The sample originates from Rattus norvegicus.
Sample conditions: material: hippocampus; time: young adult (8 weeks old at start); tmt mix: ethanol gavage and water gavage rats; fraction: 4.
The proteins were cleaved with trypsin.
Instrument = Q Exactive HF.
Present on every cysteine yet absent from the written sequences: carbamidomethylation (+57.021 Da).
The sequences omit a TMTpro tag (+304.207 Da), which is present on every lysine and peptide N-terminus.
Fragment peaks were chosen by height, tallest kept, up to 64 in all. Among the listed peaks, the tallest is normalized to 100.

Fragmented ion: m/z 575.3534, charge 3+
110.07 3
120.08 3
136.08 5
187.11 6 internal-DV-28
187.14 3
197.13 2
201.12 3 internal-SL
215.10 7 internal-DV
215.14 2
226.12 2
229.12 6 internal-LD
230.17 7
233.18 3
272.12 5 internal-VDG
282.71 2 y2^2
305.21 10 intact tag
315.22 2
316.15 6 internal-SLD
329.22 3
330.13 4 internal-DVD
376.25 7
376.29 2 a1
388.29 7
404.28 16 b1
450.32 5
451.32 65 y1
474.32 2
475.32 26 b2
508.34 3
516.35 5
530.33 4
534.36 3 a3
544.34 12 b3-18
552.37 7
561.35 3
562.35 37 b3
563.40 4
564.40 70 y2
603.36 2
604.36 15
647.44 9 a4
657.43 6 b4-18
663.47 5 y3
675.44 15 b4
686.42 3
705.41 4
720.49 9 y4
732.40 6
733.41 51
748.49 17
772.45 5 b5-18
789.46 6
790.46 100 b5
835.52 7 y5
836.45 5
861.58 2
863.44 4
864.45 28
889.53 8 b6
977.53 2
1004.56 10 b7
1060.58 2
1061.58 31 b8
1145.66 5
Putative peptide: VASLDVDGVIK (almost certain, 99%)
Mods: only the fixed ones
Formula: C65[13C]14H136N14[15N]4O23
Theoretical neutral mass: 1723.0377 Da
Precursor error: +0.4 ppm
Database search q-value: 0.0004
Neutral mass: 1723.038 Da